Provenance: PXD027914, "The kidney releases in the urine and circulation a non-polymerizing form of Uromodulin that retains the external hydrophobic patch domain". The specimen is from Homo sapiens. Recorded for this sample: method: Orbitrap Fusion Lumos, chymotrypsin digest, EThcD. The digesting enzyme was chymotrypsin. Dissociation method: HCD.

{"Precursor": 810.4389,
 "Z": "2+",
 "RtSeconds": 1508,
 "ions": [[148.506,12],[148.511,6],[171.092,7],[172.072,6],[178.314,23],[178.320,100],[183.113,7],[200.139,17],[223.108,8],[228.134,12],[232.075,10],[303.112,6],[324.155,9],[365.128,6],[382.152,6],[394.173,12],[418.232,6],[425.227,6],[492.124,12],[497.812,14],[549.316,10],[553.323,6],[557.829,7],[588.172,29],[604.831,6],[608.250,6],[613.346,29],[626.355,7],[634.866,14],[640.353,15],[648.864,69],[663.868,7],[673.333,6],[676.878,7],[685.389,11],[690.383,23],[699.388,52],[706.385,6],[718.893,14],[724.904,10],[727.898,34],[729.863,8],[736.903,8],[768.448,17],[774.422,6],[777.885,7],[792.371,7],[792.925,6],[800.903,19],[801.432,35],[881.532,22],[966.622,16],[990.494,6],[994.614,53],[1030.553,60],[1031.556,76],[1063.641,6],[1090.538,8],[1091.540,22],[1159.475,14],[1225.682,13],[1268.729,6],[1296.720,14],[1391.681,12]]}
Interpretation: GNPRKSKLICQATGF
Assignment confidence: 99%
Chemical formula: C70H118N22O20S
Precursor error: +1.2 ppm
Share of listed intensity explained: 47%
Bond coverage: 12 of 14
Order not fixed by the main ion series: G1-N2, P3-R4
Marked peaks: y2 at 223.11; y3 at 324.16; y13++ at 724.90; b2 at 172.07; b4 at 425.23; b5 at 553.32; b6 at 640.35; b7 at 768.45; b8 at 881.53; b9 at 994.61; b9++ at 497.81; b10++ at 549.32; b11 at 1225.68; b11++ at 613.35; b12 at 1296.72; b12++ at 648.86; b13++ at 699.39; b14++ at 727.90; y6-H2O at 608.25; b11-NH3++ at 604.83; b13-H2O++ at 690.38; b14-H2O++ at 718.89; a9 at 966.62; a12 at 1268.73; p-H2O++ at 801.43; internal CQ at 232.08; internal CQA at 303.11